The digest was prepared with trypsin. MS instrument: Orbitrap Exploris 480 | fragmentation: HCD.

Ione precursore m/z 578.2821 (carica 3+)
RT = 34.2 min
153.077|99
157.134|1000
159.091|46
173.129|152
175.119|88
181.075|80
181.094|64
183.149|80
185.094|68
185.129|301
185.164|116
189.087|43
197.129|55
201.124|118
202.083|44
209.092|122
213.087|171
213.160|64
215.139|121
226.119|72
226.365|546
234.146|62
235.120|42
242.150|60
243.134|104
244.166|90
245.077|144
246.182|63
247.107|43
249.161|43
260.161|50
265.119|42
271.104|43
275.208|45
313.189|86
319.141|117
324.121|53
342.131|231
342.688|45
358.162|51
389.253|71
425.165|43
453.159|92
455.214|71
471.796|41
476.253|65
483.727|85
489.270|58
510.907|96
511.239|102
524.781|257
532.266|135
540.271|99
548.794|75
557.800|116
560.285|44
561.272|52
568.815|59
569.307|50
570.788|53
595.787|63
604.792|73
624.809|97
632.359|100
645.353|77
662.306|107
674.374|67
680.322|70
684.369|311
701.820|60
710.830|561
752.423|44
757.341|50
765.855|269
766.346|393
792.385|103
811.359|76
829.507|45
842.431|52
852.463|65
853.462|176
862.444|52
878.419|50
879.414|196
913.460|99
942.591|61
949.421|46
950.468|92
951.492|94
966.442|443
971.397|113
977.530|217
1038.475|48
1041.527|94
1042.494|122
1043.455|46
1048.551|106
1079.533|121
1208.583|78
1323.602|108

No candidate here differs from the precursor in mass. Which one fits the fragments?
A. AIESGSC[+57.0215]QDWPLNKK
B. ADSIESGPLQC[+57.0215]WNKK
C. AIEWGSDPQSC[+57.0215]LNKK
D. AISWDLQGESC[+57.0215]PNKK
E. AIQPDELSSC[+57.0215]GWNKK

Which one? E, AIQPDELSSC[+57.0215]GWNKK. Matches (b and y ions) = 3 for A, 3 for B, 3 for C, 3 for D and 16 for E.

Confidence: 99%
Fragment assignments: {"157.134": "a2", "710.830": "y12^2", "966.442": "y8", "766.346": "y13-NH3^2", "185.129": "b2", "765.855": "y13-H2O^2", "342.131": "PDE internal", "879.414": "y7", "1079.533": "y9", "1323.602": "y11", "662.306": "y11^2", "792.385": "y6", "632.359": "y5", "540.271": "y9^2", "313.189": "b3", "483.727": "y8^2", "1208.583": "y10", "604.792": "y10^2", "389.253": "y3", "455.214": "PDEL internal", "595.787": "y10-H2O^2", "701.820": "y12-H2O^2", "324.121": "PDE-H2O internal", "358.162": "DEL internal", "949.421": "y8-NH3", "159.091": "imm(W)", "275.208": "y2"}